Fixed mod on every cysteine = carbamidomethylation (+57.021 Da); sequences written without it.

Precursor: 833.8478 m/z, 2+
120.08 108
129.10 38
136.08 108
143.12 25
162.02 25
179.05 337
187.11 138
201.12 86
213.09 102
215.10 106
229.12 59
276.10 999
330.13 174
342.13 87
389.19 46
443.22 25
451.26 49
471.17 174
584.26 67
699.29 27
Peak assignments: 136.08 -> imm. Y | 179.05 -> y1+ | 187.11 -> a2+ | 201.12 -> DI-CO internal | 213.09 -> PD internal | 215.10 -> b2+ | 229.12 -> DI internal | 276.10 -> y2+ | 330.13 -> b3+ | 342.13 -> PDE internal | 389.19 -> y3+ | 443.22 -> b4+ | 471.17 -> PDEE internal | 584.26 -> PDEEL internal
Candidates, best first:
* DVDIDSYPDEELPC | 0.90
Modified residues: only the fixed ones | Elemental formula: C70H103N15O30S | Monoisotopic mass: 1665.6716 Da | Precursor mass error: +5.7 ppm | Share of listed intensity explained: 90% | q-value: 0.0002 | Protein: Thrombospondin-4 (THBS4, F7E0P3) | Residues: 464-477 | Taxon: Equus caballus | Order not fixed by the main ion series: D1-V2, D5-E11

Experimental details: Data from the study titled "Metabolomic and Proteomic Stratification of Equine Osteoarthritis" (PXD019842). Material from Equus caballus was analysed. Recorded for this sample: material: synovial fluid; extract: ProteoMiner depleted. Cleaved with trypsin. Spectra from Q Exactive.